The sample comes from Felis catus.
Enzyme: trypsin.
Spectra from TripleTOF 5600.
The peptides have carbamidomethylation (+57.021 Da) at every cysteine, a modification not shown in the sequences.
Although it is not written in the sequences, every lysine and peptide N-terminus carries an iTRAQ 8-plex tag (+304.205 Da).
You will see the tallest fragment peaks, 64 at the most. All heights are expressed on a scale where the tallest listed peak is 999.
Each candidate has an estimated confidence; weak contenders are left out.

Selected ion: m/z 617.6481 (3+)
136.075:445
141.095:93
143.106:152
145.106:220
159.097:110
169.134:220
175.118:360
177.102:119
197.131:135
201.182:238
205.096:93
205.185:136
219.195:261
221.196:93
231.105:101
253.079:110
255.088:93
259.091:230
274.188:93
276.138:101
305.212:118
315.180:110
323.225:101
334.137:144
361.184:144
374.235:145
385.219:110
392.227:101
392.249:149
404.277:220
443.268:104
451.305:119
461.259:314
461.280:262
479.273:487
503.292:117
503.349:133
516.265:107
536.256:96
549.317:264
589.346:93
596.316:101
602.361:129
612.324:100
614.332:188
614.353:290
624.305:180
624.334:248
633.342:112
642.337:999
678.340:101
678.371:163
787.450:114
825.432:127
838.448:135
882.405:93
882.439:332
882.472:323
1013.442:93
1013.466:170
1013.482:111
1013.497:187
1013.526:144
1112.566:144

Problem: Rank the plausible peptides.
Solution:
  SSYPVMGFEFQVR: confident

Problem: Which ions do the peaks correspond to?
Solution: 136.075 imm. Y; 175.118 y(1); 177.102 int(GF-CO); 205.096 int(GF); 274.188 y(2); 305.212 tag ion; 334.137 int(GFE); 385.219 y(3)-NH3; 392.249 b(1); 461.259 b(2)-H2O; 479.273 b(2); 549.317 y(4); 614.353 a(3); 624.334 b(3)-H2O; 642.337 b(3); 825.432 y(6); 838.448 b(5); 882.439 y(7); 1013.482 y(8); 1112.566 y(9)

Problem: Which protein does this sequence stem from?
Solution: FYVE-type domain-containing protein (WDFY1, A0ABI7ZIZ5), residues 330 to 342.

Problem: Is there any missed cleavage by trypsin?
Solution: Zero.